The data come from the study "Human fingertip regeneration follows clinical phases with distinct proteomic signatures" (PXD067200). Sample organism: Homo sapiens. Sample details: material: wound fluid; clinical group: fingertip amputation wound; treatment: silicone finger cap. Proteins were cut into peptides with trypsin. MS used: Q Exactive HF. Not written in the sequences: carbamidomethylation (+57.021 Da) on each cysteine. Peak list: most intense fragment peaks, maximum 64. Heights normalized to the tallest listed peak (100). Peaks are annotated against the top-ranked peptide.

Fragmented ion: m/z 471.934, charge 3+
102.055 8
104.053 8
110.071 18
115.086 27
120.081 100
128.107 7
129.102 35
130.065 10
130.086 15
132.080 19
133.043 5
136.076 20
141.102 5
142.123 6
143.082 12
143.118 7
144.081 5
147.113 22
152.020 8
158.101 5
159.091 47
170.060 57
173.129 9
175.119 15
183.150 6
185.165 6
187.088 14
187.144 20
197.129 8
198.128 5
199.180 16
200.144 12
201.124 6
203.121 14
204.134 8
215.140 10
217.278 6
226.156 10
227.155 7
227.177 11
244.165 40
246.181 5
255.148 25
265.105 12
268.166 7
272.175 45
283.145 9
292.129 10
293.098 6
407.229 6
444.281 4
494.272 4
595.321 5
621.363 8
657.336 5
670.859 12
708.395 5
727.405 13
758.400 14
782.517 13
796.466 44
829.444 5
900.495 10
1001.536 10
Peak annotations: 147.113: y1 +K; 244.165: y2 +P; 407.229: y3 +Y; 621.363: y5 +TL; 900.495: y8 +AAH; 1001.536: y9 +T; 129.102: y1-H2O; 130.086: y1-NH3; 226.156: y2-H2O; 272.175: a2; 110.071: immonium H; 136.076: immonium Y; 159.091: immonium W
Assignment: WILTAAHTLYPK 0.95
Molecular formula: C69H104N16O16; Measured neutral mass: 1412.780 Da; Order taken from the database: W1-L3, A5-H7, T8-L9